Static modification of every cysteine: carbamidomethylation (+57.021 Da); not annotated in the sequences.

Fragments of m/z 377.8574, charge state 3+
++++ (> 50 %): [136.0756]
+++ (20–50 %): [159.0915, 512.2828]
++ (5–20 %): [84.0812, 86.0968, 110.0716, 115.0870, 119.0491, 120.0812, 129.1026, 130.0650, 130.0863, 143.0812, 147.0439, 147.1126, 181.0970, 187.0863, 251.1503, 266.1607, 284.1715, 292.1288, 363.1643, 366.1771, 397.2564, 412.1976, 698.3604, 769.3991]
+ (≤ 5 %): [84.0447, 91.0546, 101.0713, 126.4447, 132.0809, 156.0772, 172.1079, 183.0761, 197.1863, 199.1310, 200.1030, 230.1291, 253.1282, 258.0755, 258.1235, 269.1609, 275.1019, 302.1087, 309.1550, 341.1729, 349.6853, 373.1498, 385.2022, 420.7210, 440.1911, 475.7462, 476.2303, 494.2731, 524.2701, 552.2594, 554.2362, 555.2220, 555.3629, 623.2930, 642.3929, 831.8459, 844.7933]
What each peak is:
* 147.11 = y1 +K
* 284.17 = y2 +H
* 397.26 = y3 +L
* 199.13 = y3^2
* 512.28 = y4 +D
* 698.36 = y5 +W
* 349.69 = y5^2
* 769.40 = y6 +A
* 385.20 = y6^2
* 420.72 = y7^2 +A
* 292.13 = b2 +YQ
* 363.16 = b3 +A
* 129.10 = y1-H2O
* 130.09 = y1-NH3
* 266.16 = y2-H2O
* 494.27 = y4-H2O
* 341.17 = y5-NH3^2
* 475.75 = y8-H2O^2
* 275.10 = b2-NH3
* 115.09 = internal AA-CO
* 143.08 = internal AA
* 172.11 = internal QA-CO
* 200.10 = internal QA
* 230.13 = internal AW-CO
* 251.15 = internal LH
* 258.12 = internal AW
* 366.18 = internal DLH
* 373.15 = internal AWD
* 552.26 = internal WDLH
* 84.04 = Q-NH3 immonium
* 84.08 = K-NH3 immonium
* 86.10 = L/I immonium
* 101.07 = Q immonium
* 110.07 = H immonium
* 136.08 = Y immonium
* 159.09 = W immonium
Putative peptide: YQAAWDLHK 99%
Chemical formula: C53H74N14O14 | Mass error: -0.5 ppm | Intensity explained: 75% | Cleavage: one end was not made by the enzyme

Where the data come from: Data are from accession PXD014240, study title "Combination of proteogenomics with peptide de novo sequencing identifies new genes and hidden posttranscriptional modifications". The sample comes from Sordaria macrospora. The sample: strain: R19027 (wild type); genotype: wild type; genome: PRJNA391581; material: mycelium; time: 7 days; medium: BMM liquid medium; method: trypsin digestion, pH 8. enzyme=trypsin.